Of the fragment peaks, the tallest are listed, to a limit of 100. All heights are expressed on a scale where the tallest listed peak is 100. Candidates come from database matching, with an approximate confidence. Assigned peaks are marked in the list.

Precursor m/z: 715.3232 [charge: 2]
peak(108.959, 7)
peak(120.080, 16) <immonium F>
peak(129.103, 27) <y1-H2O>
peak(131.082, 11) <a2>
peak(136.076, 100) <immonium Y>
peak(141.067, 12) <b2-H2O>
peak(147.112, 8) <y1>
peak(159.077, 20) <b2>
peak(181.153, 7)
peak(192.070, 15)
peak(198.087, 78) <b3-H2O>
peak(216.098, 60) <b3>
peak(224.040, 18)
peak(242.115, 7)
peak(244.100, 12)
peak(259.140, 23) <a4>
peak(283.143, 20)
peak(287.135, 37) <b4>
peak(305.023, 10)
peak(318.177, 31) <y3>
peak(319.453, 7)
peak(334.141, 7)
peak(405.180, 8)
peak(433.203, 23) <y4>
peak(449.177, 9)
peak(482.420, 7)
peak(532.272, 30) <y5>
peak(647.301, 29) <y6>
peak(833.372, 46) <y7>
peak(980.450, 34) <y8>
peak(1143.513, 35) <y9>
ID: ASGAYFWDVDGNK
Est. probability: 99%
Error: +0.6 ppm; Backbone bonds with an ion: 10 of 12; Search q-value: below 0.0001; Protein match: Glutamate-1-semialdehyde 2,1-aminomutase 2 (gsaB, P71084); Location: 41-53; Organism: Bacillus subtilis; Neutral mass: 1428.632 Da; Residues the ladder does not order: A1-S2, G11-N12

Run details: Sampled organism(s): Bacillus subtilis subsp. subtilis str. 168. Sample details: strain: 168. The proteins underwent trypsin digestion. These spectra were measured on Q Exactive.